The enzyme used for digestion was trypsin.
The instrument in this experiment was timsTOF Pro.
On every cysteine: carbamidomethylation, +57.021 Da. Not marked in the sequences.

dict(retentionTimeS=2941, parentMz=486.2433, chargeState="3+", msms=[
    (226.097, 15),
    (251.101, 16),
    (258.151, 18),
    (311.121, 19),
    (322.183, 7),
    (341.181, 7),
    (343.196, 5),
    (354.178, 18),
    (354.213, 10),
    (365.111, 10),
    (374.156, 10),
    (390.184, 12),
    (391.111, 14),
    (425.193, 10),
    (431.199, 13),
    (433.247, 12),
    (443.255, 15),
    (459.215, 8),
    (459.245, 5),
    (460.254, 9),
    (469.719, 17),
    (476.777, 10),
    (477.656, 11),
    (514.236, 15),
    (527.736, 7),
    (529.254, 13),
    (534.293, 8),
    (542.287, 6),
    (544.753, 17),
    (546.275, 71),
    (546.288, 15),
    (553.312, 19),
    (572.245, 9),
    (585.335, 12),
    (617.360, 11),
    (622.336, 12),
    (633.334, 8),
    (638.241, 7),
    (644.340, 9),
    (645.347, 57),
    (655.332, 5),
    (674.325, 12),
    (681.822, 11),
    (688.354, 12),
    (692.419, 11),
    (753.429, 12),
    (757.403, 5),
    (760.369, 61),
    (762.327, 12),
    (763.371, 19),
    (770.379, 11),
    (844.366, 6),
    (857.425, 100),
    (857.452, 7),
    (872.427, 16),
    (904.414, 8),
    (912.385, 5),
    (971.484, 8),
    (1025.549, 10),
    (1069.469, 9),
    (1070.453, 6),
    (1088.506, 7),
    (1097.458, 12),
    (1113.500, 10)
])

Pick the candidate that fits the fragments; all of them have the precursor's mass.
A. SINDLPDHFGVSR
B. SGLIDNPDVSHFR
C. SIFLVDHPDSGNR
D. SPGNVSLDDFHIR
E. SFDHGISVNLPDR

B. Compare the matched b and y ions: 0 for A, 7 for B, 0 for C, 2 for D and 0 for E.

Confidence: 99%
Annotation:
- 322.183: y2
- 459.245: y3
- 529.254: y4-NH3
- 546.275: y4
- 645.347: y5
- 760.369: y6
- 857.425: y7
- 971.484: y8
- 1069.469: y9-NH3